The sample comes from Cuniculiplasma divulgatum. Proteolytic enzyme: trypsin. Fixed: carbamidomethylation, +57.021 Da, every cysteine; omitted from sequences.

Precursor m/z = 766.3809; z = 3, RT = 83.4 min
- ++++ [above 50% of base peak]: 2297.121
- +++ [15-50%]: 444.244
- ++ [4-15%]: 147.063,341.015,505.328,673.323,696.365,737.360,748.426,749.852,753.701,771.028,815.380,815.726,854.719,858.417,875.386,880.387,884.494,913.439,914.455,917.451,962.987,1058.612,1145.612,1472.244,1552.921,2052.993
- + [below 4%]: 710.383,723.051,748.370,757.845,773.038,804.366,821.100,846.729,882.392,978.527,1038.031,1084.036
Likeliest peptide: MLEESIAAGVENFLNNVPEAK with a sodium ion in place of a proton (+21.982 Da) (unlocalised) (prob. 0.35)
Observed mass: 2296.121 Da
Marked peaks: {"444.244": "y4", "884.494": "y8", "1145.612": "y10", "2052.993": "y19", "2297.121": "precursor"}